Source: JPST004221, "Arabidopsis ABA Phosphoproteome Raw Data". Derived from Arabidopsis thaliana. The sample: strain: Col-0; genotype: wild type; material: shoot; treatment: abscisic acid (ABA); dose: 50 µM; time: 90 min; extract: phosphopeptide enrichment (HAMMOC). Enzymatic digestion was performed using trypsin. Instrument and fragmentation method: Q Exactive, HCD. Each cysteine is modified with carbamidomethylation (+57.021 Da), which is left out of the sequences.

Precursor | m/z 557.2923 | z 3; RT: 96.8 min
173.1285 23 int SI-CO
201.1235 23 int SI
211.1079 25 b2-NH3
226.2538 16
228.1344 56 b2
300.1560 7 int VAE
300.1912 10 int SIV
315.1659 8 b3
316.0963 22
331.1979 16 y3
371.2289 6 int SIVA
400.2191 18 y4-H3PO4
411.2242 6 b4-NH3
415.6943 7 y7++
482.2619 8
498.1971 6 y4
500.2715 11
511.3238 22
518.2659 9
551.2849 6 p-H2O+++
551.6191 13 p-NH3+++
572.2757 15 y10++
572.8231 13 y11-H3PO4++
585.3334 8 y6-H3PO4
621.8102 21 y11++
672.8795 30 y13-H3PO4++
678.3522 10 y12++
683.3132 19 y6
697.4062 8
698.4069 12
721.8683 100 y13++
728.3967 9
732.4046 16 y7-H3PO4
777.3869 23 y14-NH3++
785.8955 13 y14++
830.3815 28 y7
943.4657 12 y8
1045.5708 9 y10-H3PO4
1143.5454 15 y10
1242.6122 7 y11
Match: VQSIVAEIFGKS(ph)PSK
Posterior probability: 98%
Modified residues: phosphorylation on S12; Molecular formula: C72H121N18O25P; Error: +3.8 ppm; Share of listed intensity explained: 83%; Backbone bonds with an ion: 10 of 14; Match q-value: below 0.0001; Order taken from the database: A6-E7, G10-K11, P13-K15